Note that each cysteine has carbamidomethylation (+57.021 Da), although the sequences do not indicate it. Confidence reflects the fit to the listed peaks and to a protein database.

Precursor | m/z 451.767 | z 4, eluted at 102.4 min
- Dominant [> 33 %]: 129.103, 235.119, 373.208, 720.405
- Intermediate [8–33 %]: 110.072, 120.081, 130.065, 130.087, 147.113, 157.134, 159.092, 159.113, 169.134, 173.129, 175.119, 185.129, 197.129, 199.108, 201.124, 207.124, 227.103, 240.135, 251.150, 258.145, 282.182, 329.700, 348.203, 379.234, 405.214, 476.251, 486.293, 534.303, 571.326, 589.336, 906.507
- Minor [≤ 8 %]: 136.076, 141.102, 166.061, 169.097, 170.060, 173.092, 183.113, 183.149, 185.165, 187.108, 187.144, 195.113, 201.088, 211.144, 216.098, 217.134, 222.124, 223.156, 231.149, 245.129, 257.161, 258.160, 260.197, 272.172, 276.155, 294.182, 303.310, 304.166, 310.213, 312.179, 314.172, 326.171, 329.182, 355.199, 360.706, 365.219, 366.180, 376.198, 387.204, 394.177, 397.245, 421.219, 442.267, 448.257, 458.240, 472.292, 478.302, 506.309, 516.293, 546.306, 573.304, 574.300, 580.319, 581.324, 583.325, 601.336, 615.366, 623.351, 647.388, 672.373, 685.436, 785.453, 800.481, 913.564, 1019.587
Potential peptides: {"LAEKFPVISVPHLPEK": "99%"}
Modified residues: none
Theoretical neutral mass: 1803.0295 Da
Matched intensity: 49%
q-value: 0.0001
Peak assignments: H immonium = 110.072, F immonium = 120.081, y1-H2O = 129.103, y1-NH3 = 130.087, y1 = 147.113, a2 = 157.134, b2 = 185.129, y3^2 = 187.108, y2-H2O = 258.145, y2 = 276.155, int. PVI = 310.213, y5^2 = 312.179, b3 = 314.172, int. AEK = 329.182, int. PHL = 348.203, y3-H2O = 355.199, y6^2 = 360.706, y3 = 373.208, int. EKF-H2O = 387.204, int. PVIS = 397.245, int. EKF = 405.214, int. SVPH = 421.219, b4 = 442.267, int. KFPV = 472.292, int. AEKF = 476.251, y4 = 486.293, b5-H2O = 571.326, int. PHLPE = 574.300, b5 = 589.336, y5 = 623.351, y6 = 720.405, b7 = 785.453, y8 = 906.507, y9 = 1019.587

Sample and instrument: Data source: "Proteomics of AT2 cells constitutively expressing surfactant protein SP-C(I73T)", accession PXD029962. Species of origin: Mus musculus. Sample details: strain: C57BL/6J; material: isolated lung alveolar type 2 cells; genotype: Sftpc I73T knock-in (I73T/CreERT). Peptides were generated by digestion with trypsin. The fragmentation method was HCD, and the measurements were made on Q Exactive HF.